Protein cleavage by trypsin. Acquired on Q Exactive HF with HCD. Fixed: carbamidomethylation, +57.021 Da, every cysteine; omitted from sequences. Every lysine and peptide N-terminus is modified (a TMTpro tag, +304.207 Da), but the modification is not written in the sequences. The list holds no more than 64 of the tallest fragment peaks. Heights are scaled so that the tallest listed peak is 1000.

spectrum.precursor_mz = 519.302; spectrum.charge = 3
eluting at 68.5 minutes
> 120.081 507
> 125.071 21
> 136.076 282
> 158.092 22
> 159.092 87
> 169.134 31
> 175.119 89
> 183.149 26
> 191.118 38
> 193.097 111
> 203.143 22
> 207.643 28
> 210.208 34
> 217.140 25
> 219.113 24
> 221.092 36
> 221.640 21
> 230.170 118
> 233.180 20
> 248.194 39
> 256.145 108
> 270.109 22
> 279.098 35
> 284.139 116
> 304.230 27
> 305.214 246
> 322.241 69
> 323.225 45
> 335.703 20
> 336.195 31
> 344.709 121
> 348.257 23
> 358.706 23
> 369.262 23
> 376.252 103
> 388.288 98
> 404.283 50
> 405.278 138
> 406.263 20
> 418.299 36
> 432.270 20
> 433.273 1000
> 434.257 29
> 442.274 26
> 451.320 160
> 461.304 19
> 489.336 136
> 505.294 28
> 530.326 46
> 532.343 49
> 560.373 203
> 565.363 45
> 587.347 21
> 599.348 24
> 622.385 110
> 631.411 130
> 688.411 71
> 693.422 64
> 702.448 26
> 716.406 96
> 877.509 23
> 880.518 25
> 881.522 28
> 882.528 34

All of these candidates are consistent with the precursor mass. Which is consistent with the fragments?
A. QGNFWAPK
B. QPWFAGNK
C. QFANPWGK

B (QPWFAGNK). Matches (b and y ions) = 2 for A, 7 for B and 2 for C.

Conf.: 99%
Ions assigned:
120.081  imm. F
159.092  imm. W
191.118  FA-CO internal
219.113  FA internal
256.145  PW-CO internal
284.139  PW internal
305.214  cleaved tag
405.278  a1+
433.273  b1+
451.320  y1+
530.326  b2+
565.363  y2+
622.385  y3+
688.411  a3+
693.422  y4+
716.406  b3+